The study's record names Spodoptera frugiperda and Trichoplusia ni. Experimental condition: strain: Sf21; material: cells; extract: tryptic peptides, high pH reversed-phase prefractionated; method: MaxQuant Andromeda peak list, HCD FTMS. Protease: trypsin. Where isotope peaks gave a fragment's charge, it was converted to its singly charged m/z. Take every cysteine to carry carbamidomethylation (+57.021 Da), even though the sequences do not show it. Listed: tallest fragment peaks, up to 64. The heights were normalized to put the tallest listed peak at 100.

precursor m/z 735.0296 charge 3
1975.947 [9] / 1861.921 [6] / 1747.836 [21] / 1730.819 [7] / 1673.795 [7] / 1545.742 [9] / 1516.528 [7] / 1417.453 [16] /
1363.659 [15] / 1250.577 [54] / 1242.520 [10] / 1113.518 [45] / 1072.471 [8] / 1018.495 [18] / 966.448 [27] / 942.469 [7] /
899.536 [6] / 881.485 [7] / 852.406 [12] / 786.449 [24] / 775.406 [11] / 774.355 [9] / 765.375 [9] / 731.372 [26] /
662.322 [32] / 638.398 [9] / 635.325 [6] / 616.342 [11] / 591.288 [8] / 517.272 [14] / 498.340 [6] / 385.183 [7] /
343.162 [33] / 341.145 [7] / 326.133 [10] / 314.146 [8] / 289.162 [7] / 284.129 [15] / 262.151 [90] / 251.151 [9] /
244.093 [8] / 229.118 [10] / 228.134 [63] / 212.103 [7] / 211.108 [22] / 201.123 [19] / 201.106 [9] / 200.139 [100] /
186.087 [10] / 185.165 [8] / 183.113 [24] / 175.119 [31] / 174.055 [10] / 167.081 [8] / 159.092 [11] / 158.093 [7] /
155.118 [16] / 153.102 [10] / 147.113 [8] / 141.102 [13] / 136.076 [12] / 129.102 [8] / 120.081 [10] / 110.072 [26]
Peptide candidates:
* NLDIGQQALHFNSTSSLDSR [very high]
Molecular formula: C92H147N29O34; Calculated monoisotopic mass: 2202.0665 Da; Explained intensity: 64%; Backbone bonds with an ion: 11 of 19; Observed mass: 2202.067 Da
Ions assigned: 110.072 -> H immonium | 120.081 -> F immonium | 158.093 -> y1-NH3 | 175.119 -> y1 | 183.113 -> int(SL-H2O) | 186.087 -> int(GQ) | 200.139 -> a2 | 201.123 -> int(SL) | 211.108 -> b2-NH3 | 228.134 -> b2 | 229.118 -> int(LD) | 251.151 -> int(LH) | 262.151 -> y2 | 314.146 -> int(GQQ) | 326.133 -> b3-NH3 | 343.162 -> b3 | 385.183 -> int(GQQA) | 765.375 -> y7 | 852.406 -> y8 | 966.448 -> y9 | 1113.518 -> y10 | 1250.577 -> y11 | 1363.659 -> y12 | 1545.742 -> y14-NH3 | 1673.795 -> y15-NH3 | 1730.819 -> y16-NH3 | 1747.836 -> y16 | 1975.947 -> y18